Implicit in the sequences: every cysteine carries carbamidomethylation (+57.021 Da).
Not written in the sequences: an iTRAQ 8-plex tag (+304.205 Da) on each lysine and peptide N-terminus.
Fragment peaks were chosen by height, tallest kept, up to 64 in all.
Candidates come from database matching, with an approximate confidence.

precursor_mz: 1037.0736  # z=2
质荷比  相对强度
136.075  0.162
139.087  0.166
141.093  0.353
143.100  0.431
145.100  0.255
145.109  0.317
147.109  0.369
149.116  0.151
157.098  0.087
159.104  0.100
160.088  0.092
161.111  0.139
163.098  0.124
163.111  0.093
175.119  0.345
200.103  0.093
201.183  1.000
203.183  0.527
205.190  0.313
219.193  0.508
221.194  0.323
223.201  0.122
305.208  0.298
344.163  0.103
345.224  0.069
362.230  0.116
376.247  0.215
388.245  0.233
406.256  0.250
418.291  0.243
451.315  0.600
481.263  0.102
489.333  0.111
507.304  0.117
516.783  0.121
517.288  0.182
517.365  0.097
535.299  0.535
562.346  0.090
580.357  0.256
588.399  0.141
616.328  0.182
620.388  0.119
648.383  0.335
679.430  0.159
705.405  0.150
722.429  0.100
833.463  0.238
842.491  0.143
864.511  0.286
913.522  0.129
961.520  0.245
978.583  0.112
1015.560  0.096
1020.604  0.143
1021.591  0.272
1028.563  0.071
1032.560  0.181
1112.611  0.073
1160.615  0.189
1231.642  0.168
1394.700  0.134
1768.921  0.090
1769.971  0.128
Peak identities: 451.315: y_1 +K, 580.357: y_2 +E, 679.430: y_3 +V, 842.491: y_4 +Y, 913.522: y_5 +A, 1112.611: y_7 +AQ, 406.256: b_1 +T, 535.299: b_2 +E, 648.383: b_3 +L, 705.405: b_4 +G, 833.463: b_5 +Q, 961.520: b_6 +Q, 1032.560: b_7 +A, 1160.615: b_8 +Q, 1231.642: b_9 +A, 1394.700: b_10 +Y, 562.346: y_2-H2O, 517.288: b_2-H2O, 507.304: a_2, 620.388: a_3, 1028.563: precursor-NH3²⁺, 136.075: imm. Y, 305.208: tag ion
Hits:
- TELGQQAQAYVEK - very strong
Modifications: only the fixed ones | Theoretical neutral mass: 2072.1363 Da | Precursor error: -1.8 ppm | Organism: Microcystis aeruginosa | Measured neutral mass: 2072.133 Da

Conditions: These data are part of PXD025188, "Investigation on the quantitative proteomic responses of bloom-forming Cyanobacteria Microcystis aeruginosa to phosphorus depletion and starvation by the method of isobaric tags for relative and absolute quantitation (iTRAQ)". Biological source: Microcystis aeruginosa. Sample conditions: strain: FACHB-905; material: cells; medium: BG-11 with varied phosphorus; time: 7 days; mixed conditions: phosphorus 5.4 mg/L (2 replicates), 0.054 mg/L (3 replicates), 0 mg/L (3 replicates); fraction: SCX fraction 6. Peptides were generated by digestion with trypsin. How were the spectra acquired? On Q Exactive HF, using HCD.